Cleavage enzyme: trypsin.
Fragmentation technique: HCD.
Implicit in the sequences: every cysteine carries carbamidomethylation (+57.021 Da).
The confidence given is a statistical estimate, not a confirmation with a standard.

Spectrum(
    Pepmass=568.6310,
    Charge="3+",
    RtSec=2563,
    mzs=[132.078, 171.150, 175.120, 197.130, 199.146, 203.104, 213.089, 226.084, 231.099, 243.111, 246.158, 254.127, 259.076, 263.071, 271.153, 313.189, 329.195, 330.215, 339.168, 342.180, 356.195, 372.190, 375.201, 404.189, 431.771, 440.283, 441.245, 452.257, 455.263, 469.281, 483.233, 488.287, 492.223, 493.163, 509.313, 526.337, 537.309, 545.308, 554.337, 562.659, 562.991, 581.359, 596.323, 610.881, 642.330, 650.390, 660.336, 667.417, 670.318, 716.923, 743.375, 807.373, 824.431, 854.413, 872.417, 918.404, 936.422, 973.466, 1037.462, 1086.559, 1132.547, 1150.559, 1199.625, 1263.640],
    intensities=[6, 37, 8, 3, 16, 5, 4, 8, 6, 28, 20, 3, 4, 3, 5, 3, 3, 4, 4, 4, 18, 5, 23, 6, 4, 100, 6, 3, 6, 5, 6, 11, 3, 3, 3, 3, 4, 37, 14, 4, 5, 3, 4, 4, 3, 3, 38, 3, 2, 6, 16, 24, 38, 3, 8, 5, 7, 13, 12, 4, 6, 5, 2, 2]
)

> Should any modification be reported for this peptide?
Yes, record oxidation on M9.

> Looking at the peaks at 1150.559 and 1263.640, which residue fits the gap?
Observed 113.081, residue mass 113.084, matched to leucine or isoleucine (L/I).

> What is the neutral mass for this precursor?
First m/z − 1.00728, then × 3: 1702.871 Da.

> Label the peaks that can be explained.
a2 at 171.150 | y1 at 175.120 | b2 at 199.146 | internal-TE-CO at 203.104 | internal-TE-H2O at 213.089 | internal-TE at 231.099 | internal-NQ at 243.111 | y2 at 246.158 | internal-M[Oxidation]D at 263.071 | b3 at 313.189 | internal-VNQ at 342.180 | internal-NQL at 356.195 | y7-CH4SO(2+) at 372.190 | y3 at 375.201 | y7(2+) at 404.189 | b4 at 441.245 | internal-VNQL at 455.263 | internal-NQLL at 469.281 | y4 at 488.287 | internal-TEM[Oxidation]D at 493.163 | a5 at 526.337 | b5-NH3 at 537.309 | y5 at 545.308 | b5 at 554.337 | y6-H2O at 642.330 | b6-NH3 at 650.390 | y6 at 660.336 | b6 at 667.417 | y7-CH4SO at 743.375 | y7 at 807.373 | y8-CH4SO at 872.417 | y8-H2O at 918.404 | y8 at 936.422 | y9-CH4SO at 973.466 | y9 at 1037.462 | y10-H2O at 1132.547 | y10 at 1150.559 | y11 at 1263.640

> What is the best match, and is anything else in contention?
VVNQLLTEM[Oxidation]DGLEAR [very high, 99%]
Apparently also in the isolation window: NRPDILDPALLRPGR (3+, m/z 568.33): b2 at 271.153 | y3 at 329.195 | b4 at 483.233 | b5 at 596.323 | b7 at 824.431